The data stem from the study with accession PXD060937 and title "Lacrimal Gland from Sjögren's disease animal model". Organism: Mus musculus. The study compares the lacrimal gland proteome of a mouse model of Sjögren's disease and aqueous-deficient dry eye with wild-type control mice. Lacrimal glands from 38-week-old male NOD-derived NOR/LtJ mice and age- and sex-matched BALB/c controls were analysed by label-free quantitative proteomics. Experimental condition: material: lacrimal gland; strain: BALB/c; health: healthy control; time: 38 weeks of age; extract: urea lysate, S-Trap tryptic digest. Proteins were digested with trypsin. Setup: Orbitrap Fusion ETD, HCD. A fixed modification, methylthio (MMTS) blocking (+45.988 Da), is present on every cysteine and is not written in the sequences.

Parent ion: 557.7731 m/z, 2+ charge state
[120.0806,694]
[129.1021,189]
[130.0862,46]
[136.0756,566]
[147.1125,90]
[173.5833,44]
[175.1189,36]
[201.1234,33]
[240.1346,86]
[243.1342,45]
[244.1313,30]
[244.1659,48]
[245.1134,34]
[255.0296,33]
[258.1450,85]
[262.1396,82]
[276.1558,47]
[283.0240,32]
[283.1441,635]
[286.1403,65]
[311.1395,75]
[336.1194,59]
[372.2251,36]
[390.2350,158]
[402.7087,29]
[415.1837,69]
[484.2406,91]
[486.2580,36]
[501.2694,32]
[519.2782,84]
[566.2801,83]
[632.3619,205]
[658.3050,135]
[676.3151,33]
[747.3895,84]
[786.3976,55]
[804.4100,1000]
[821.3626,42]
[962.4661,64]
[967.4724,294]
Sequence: FYGDLEKDK
P(correct): 0.99
Close rivals: none close
Mods: none | Error: -2.3 ppm | Intensity explained: 89% | Source protein: Calreticulin (Calr, P14211) | Position in protein: 56-64 | Neutral mass: 1113.532 Da | Order taken from the database: none
Annotation: F immonium = 120.0806; y1-18 = 129.1021; y1-17 = 130.0862; Y immonium = 136.0756; y1 = 147.1125; int EK-18 = 240.1346; int LE = 243.1342; y2-18 = 244.1313; y2-17 = 245.1134; int EK = 258.1450; y2 = 262.1396; a2 = 283.1441; int GDL = 286.1403; b2 = 311.1395; int YGD = 336.1194; y3-18 = 372.2251; y3 = 390.2350; y7(2+) = 402.7087; int GDLE = 415.1837; y8(2+) = 484.2406; int DLEK = 486.2580; y4-18 = 501.2694; y4 = 519.2782; y5 = 632.3619; y6 = 747.3895; y7-18 = 786.3976; y7 = 804.4100; y8 = 967.4724